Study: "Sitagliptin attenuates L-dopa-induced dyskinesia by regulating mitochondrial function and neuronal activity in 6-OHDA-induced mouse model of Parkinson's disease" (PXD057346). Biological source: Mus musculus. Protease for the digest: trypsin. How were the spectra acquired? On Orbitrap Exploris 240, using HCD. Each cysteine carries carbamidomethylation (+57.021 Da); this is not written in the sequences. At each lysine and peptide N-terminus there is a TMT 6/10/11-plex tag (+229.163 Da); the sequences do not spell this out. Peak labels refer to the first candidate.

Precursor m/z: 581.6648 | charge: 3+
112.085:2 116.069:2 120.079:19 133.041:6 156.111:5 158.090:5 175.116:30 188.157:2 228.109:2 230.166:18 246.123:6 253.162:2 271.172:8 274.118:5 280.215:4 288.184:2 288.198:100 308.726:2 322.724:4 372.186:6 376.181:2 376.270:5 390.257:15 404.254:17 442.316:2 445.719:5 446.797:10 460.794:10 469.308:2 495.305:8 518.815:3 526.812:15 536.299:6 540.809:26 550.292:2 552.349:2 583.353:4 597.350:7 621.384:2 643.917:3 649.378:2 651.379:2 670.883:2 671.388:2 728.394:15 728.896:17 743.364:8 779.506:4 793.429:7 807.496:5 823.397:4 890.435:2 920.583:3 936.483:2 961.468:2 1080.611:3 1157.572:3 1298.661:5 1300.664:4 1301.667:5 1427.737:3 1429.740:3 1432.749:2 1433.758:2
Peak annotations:
175.116	y1 +R
288.198	y2 +I
550.292	y4 +FD
823.397	y6 +CI
936.483	y7 +I
322.724	b2^2+ +KG
807.496	b3 +Y
404.254	b3^2+
920.583	b4 +I
460.794	b4^2+
1080.611	b5 +C
540.809	b5^2+
597.350	b6^2+ +I
670.883	b7^2+ +F
728.394	b8^2+ +D
158.090	y1-NH3
271.172	y2-NH3
779.506	a3
246.123	IC-CO internal
274.118	IC internal
376.181	IFD internal
112.085	imm(R-NH3)
120.079	imm(F)
133.041	imm(C(cam))
230.166	whole tag
671.388	b7^2+ isotope
728.896	b8^2+ isotope
Top candidate: KGYICIFDIR (firm)
Chemical formula: C75[13C]8H133N17[15N]2O19S
Precursor error: -13.1 ppm
Explained intensity: 67%
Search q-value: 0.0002
Source protein: DmX-like protein 2 (Dmxl2, Q8BPN8)
Protein positions: 2917-2926